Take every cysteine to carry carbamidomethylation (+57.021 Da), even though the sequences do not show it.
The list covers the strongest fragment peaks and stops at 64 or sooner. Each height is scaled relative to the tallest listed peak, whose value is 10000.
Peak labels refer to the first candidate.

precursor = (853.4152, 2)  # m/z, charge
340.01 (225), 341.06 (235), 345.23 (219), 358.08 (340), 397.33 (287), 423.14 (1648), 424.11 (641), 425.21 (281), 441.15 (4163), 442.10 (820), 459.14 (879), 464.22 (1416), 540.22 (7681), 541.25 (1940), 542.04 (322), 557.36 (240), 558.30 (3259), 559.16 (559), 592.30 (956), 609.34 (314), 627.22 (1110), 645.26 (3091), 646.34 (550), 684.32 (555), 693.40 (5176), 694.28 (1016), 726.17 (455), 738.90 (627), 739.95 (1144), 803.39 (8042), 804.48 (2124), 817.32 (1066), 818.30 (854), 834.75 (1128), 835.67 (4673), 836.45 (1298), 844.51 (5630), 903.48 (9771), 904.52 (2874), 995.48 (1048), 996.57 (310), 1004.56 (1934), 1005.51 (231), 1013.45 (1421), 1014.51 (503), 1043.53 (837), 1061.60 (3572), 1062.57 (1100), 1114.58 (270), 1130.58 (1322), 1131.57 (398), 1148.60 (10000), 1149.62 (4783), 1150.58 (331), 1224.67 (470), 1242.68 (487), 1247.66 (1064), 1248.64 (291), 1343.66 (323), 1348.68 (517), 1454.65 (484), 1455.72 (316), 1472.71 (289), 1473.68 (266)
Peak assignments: y4 (464.22), y5 (592.30), y6 (693.40), y8 (903.48), y9 (1004.56), y10 (1061.60), y11 (1148.60), y12 (1247.66), y13 (1348.68), y14 2+ (738.90), b3 (358.08), b4 (459.14), b5 (558.30), b6 (645.26), b8 (803.39), b10 (1013.45), b11 (1114.58), b12 (1242.68), b13 (1343.66), b14 (1472.71), y3-H2O (345.23), y10-H2O (1043.53), y11-H2O (1130.58), b3-H2O (340.01), b3-NH3 (341.06), b4-H2O (441.15), b5-H2O (540.22), b6-H2O (627.22), b7-H2O (684.32), b10-H2O (995.48), b12-H2O (1224.67), b14-H2O (1454.65), prec-H2O 2+ (844.51), b5 isotope (559.16), b6 isotope (646.34), y6 isotope (694.28), b8 isotope (804.48), y8 isotope (904.52), y9 isotope (1005.51), b10 isotope (1014.51), y10 isotope (1062.57), y11 isotope (1149.62), y12 isotope (1248.64), b14 isotope (1473.68)
Assignment: (fo)-NSQTVSGTPITQTESK, favoured; NS(fo)QTVSGTPITQTESK, outside chance
Neutral mass: 1704.816 Da

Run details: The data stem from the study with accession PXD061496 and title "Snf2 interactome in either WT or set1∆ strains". Material from Saccharomyces cerevisiae was analysed. Digest: trypsin. Tandem mass spectra were obtained on Orbitrap Fusion. Expect fragment mass errors of up to 0.5 m/z.